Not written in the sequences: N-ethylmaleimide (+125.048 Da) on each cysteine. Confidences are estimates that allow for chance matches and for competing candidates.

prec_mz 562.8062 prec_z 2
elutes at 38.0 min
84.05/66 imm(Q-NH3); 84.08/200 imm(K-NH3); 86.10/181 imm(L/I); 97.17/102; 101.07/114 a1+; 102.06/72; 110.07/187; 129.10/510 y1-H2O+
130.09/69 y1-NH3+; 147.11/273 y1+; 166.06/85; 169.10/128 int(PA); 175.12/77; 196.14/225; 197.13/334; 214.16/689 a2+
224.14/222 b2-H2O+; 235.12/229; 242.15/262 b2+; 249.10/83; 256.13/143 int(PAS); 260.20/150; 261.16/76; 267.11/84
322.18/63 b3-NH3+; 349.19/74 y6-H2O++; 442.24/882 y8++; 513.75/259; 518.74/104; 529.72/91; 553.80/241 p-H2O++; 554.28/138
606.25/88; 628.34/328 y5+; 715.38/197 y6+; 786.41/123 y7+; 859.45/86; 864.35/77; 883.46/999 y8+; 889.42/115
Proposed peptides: {"QLPASPQQQK": "99%"}
Modifications: none
Chemical formula: C48H81N15O16
Theoretical neutral mass: 1123.5986 Da
Precursor error: -0.6 ppm
Intensity explained: 68%
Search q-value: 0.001
Protein match: LP18708p (nocte, Q9W2U7)
Protein positions: 1012-1021
Species: Drosophila melanogaster
Measured neutral mass: 1123.598 Da

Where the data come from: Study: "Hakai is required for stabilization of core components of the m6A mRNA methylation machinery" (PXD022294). Organism of origin: Drosophila melanogaster. Digestion: trypsin. Recorded with HCD fragmentation (instrument: Q Exactive Plus).